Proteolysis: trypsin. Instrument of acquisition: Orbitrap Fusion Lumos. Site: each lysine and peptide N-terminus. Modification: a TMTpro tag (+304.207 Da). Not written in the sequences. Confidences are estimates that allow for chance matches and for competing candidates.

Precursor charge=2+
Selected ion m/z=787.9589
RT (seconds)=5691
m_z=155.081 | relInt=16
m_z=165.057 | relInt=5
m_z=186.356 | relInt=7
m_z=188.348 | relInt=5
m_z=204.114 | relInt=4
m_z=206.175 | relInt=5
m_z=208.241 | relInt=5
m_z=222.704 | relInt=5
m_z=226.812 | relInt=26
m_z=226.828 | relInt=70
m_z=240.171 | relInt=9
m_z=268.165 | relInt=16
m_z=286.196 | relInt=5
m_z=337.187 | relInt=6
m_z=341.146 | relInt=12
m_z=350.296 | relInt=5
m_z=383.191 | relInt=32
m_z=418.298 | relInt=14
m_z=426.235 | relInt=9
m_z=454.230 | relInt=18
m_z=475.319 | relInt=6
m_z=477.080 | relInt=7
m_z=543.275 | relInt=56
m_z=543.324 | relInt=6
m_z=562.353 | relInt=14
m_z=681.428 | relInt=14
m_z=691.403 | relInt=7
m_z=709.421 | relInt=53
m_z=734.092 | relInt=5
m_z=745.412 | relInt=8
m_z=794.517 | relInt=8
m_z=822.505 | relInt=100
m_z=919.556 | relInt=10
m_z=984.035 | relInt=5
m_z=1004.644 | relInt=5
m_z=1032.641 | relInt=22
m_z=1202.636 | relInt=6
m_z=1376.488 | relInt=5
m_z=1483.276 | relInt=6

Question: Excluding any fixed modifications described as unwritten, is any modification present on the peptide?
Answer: No modification to report.

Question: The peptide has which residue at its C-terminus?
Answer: Residue: alanine (A).

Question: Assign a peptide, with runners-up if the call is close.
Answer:
1. IGSFIPIPGIDAA: confident, 99%

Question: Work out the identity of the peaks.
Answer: 155.081 = int(PG) | 268.165 = int(IPG) | 383.191 = int(PGID) | 418.298 = b1 | 454.230 = int(PGIDA) | 475.319 = b2 | 543.275 = y6 | 562.353 = b3 | 681.428 = a4 | 691.403 = b4-H2O | 709.421 = b4 | 822.505 = b5 | 919.556 = b6 | 1004.644 = a7 | 1032.641 = b7

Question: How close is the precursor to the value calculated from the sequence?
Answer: The m/z should be 787.9593 in theory, so the error is -0.5 ppm.

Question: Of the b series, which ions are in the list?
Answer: b1, b2, b3, b4, b5, b6 and b7.

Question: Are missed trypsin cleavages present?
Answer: Missed cleavages: none.

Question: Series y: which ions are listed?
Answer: y6.